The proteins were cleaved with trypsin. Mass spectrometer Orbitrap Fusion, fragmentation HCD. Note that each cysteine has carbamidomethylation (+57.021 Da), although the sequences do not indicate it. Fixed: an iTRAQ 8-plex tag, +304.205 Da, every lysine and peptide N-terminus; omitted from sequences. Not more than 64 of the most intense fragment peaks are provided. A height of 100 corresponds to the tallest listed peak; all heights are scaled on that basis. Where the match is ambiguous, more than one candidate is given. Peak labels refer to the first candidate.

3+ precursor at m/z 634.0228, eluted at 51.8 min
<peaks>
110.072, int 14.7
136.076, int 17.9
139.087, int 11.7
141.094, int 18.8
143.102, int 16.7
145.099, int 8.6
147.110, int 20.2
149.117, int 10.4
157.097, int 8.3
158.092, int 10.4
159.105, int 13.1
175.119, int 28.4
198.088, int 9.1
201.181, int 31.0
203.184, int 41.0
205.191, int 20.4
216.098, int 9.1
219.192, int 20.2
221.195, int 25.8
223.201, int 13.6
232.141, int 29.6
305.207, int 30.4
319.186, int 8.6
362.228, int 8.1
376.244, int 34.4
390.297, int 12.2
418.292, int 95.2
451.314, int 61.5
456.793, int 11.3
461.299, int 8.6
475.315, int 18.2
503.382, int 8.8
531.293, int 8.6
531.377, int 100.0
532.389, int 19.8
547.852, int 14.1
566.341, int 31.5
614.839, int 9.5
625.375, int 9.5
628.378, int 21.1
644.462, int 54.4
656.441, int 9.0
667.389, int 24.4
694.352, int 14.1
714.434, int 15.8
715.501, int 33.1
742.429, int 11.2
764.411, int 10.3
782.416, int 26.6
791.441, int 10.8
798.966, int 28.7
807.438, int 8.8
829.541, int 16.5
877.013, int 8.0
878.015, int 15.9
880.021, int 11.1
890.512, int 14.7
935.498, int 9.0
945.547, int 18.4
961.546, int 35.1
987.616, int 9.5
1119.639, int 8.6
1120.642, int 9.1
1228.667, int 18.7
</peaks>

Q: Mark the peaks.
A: a1 at 390.297 | b1 at 418.292 | y1 at 451.314 | a2 at 503.382 | b2 at 531.377 | y2 at 566.341 | b3 at 644.462 | y3 at 667.389 | b4 at 715.501 | y4-H2O at 764.411 | y4 at 782.416 | b5 at 829.541 | b7 at 987.616

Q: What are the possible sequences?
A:
  ILIANTGMDTDK, 0.99

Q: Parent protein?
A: T-complex protein 1 subunit beta (CCT2, A0A8D1SFY2), residues 246 to 257; it is shared, with other genes numbering 4.

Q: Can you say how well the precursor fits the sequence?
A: That is an error of -6.9 ppm, since the calculated m/z is 634.0272.